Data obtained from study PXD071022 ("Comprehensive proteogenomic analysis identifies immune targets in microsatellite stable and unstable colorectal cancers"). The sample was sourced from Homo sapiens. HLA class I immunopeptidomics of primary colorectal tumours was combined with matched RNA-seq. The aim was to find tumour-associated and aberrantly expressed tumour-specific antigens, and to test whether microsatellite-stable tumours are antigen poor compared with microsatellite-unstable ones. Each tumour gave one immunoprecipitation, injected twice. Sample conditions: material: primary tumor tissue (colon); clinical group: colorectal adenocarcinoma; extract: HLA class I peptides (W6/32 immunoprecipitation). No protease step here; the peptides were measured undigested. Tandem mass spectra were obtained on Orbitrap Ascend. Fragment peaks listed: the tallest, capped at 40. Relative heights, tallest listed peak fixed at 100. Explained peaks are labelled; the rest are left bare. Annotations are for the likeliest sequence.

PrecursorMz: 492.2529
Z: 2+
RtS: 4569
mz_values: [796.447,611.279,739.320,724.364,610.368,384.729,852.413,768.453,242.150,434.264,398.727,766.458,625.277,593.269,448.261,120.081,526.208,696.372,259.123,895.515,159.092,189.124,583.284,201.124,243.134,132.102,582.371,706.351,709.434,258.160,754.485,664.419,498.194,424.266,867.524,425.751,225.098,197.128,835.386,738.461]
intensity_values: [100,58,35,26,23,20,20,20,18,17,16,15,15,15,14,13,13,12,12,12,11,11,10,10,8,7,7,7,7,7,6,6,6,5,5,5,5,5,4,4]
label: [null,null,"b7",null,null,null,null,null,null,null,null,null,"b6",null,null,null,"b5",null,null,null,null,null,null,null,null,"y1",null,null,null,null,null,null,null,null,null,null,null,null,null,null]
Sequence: GHMEAVNLL 0.99
Share of listed intensity explained: 11% | Cleavages seen: 4 of 8 | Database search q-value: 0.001 | Measured neutral mass: 982.491 Da
Further peaks fit a co-eluting peptide: GPLRSVWVA (2+, m/z 492.79): 189.12 y2, 424.27 b4, 610.37 b6, 796.45 b7, 895.52 b8